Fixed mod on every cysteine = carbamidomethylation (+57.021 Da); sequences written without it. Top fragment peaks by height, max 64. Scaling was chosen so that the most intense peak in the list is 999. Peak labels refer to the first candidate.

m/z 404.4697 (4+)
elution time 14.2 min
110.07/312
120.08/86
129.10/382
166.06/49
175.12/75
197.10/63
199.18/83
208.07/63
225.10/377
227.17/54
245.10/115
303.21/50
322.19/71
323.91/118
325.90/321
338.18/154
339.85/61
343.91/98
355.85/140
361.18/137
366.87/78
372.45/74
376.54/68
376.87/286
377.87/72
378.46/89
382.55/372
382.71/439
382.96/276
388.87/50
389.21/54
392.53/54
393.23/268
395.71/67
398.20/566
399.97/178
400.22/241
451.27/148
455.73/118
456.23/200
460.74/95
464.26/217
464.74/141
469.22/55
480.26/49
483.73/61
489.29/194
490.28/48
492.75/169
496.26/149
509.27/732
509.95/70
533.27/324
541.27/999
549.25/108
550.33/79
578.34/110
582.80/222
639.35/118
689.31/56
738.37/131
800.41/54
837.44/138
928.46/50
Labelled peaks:
110.07: immonium H
129.10: y1-H2O
197.10: a2
225.10: b2
303.21: y2
338.18: b3
355.85: y8^3+
382.71: y12^4+
382.96: y12^4+ isotope
388.87: y9^3+
389.21: y9^3+ isotope
399.97: parent-H2O^4+
400.22: parent-NH3^4+
451.27: b4
455.73: y7-H2O^2+
456.23: y7-NH3^2+
464.26: y11^3+
464.74: y7^2+
489.29: y3
509.95: y12^3+
533.27: y8^2+
550.33: b5
582.80: y9^2+
639.35: y10^2+
800.41: y6
928.46: y7
Sequence: SHLLVHQSSHWRK
Certainty: 99%
Elemental formula: C72H111N25O18 | Calculated mass: 1613.8539 Da | Matched intensity: 43% | Neutral mass: 1613.850 Da

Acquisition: The sample: run type: standard. Tandem mass spectra were obtained by HCD. Origin: chemical peptide synthesis.